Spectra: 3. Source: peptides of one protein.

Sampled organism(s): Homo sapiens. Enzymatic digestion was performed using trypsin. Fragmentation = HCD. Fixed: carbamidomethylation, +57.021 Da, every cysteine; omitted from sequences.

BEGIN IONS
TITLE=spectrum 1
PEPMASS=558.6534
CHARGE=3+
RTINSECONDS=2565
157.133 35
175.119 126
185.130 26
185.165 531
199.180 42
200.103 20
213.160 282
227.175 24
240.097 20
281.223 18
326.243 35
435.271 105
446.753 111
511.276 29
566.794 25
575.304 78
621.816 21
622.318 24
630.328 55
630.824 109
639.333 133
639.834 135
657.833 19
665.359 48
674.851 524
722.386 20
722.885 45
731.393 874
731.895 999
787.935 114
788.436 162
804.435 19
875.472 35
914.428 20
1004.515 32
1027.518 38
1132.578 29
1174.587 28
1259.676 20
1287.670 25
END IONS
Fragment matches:
  175.119 y_1 +R
  435.271 y_3 +FL
  665.359 y_5 +TE
  446.753 y_7++ +AR
  511.276 y_8++ +E
  575.304 y_9++ +Q
  639.333 y_10++ +Q
  674.851 y_11++ +A
  731.393 y_12++ +L
  787.935 y_13++ +L
  213.160 b_2 +VL
  326.243 b_3 +L
  804.435 y_6-NH3
  875.472 y_7-NH3
  1004.515 y_8-NH3
  1132.578 y_9-NH3
  566.794 y_9-NH3++
  630.328 y_10-H2O++
  630.824 y_10-NH3++
  722.386 y_12-H2O++
  722.885 y_12-NH3++
  185.165 a_2
  157.133 internal LA-CO
  185.130 internal LA
  199.180 internal LL-CO
  200.103 internal AQ
  227.175 internal LL
  639.834 y_10++ 13C
  731.895 y_12++ 13C
  788.436 y_13++ 13C
Rank 1: VLLAQQEARTEFLR (confidence 0.90)

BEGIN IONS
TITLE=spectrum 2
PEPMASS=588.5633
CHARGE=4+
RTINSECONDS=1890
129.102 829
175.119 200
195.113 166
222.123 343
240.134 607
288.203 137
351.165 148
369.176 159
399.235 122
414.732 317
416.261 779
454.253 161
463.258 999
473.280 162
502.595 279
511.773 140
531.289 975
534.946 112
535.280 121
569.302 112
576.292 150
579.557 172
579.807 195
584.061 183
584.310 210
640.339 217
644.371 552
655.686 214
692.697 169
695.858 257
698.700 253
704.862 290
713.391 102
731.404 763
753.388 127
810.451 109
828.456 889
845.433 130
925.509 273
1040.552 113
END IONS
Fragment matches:
  175.119 y_1 +R
  288.203 y_2 +L
  416.261 y_3 +Q
  531.289 y_4 +D
  644.371 y_5 +L
  731.404 y_6 +S
  828.456 y_7 +P
  414.732 y_7++
  925.509 y_8 +P
  463.258 y_8++
  655.686 y_17+++
  698.700 y_18+++ +E
  399.235 y_3-NH3
  713.391 y_6-H2O
  810.451 y_7-H2O
  454.253 y_8-H2O++
  240.134 b_2-H2O
  369.176 b_3-H2O
  576.292 b_10-H2O++
  640.339 b_11-H2O++
  704.862 b_12-H2O++
  753.388 b_13-H2O++
  845.433 b_15-H2O++
  584.061 precursor-H2O++++
  584.310 precursor-NH3++++
  195.113 internal PP
Rank 1: EKEGSEKQRPKEPPSLDQLR (confidence 0.99)

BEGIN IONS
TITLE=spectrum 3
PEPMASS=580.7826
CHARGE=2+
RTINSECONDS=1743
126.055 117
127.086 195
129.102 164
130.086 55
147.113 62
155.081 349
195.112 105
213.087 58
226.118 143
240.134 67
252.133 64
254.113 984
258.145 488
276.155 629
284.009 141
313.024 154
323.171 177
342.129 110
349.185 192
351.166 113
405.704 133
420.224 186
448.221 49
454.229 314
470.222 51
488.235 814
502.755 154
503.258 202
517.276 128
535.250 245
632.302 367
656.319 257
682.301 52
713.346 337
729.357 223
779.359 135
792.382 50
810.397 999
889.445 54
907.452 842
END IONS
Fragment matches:
  147.113 y_1 +K
  276.155 y_2 +E
  488.235 y_4 +PD
  656.319 y_6 +PA
  713.346 y_7 +G
  810.397 y_8 +P
  405.704 y_8++
  907.452 y_9 +P
  454.229 y_9++
  502.755 y_10++ +P
  254.113 b_3 +(ac)-GGP
  351.166 b_4 +P
  448.221 b_5 +P
  129.102 y_1-H2O
  130.086 y_1-NH3
  258.145 y_2-H2O
  470.222 y_4-H2O
  792.382 y_8-H2O
  889.445 y_9-H2O
  226.118 a_3
  323.171 a_4
  420.224 a_5
  127.086 internal GP-CO
  155.081 internal GP
  195.112 internal PP
  213.087 internal PD
  252.133 internal GPP
  342.129 internal PDE
  349.185 internal GPPP
  517.276 internal PPPGPA
  535.250 internal PGPAPD
Rank 1: (ac)-GGPPPGPAPDEK (confidence 0.99)

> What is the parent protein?
Leukocyte receptor cluster member 1 (LENG1, Q96BZ8).

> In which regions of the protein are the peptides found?
VLLAQQEARTEFLR (38-51), GGPPPGPAPDEK (138-149), EKEGSEKQRPKEPPSLDQLR (181-200).

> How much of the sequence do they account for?
The covered part amounts to 46 of 264 residues (17%).